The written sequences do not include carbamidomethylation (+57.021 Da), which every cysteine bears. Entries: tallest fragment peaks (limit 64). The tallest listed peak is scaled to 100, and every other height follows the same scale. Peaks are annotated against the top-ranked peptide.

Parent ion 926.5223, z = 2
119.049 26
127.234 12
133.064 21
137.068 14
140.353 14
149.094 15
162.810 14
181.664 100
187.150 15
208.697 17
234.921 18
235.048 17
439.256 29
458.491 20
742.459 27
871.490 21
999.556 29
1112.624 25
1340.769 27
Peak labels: y7 = 742.459, y8 +E = 871.490, y9 +Q = 999.556, y10 +I = 1112.624, y12 +DL = 1340.769, int. PLLD = 439.256
Leading candidate: GMPLLDLIQEGNLGLIR
Confidence in the match: 0.90
Could also be: none
Modified residues: none; Formula: C82H142N22O24S; Calculated mass: 1851.0288 Da; Bonds covered: 5 of 16; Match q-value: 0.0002; Organism: Mycobacterium tuberculosis; Observed mass: 1851.030 Da; Order not fixed by the main ion series: G1-L5, D6-L7, G11-R17

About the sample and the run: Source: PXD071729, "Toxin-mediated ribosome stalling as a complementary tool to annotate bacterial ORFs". The analysed material came from Mycobacterium tuberculosis H37Rv. Proteolysis: trypsin. Which instrument? Orbitrap Eclipse.